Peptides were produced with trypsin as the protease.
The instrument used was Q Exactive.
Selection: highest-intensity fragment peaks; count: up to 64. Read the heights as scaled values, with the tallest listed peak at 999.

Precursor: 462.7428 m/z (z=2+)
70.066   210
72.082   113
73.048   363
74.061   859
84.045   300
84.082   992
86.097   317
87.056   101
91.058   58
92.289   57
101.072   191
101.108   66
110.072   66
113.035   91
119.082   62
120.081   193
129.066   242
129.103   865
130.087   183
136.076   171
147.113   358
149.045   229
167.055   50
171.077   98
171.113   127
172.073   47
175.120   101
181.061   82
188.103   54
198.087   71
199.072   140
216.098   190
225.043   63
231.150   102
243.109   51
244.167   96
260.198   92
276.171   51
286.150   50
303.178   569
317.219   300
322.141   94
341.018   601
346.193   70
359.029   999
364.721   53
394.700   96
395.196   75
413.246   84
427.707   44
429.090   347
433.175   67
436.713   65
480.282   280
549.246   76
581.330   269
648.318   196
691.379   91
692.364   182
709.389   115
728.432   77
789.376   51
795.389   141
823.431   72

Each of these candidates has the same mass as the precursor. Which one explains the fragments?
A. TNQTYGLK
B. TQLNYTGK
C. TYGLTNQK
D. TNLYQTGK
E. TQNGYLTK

TNQTYGLK, listed as A. Series b and y, matched ions: 8 for A, 2 for B, 3 for C, 4 for D and 3 for E.

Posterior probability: 99%
Fragment assignments:
147.113 y1
260.198 y2
317.219 y3
480.282 y4
581.330 y5
709.389 y6
823.431 y7
216.098 b2
129.103 y1-H2O
130.087 y1-NH3
691.379 y6-H2O
692.364 y6-NH3
346.193 y6-H2O++
198.087 b2-H2O
199.072 b2-NH3
74.061 a1
188.103 a2
322.141 int(TYG)
84.045 imm. Q-NH3
84.082 imm. K-NH3
86.097 imm. L/I
87.056 imm. N
101.072 imm. Q
101.108 imm. K
136.076 imm. Y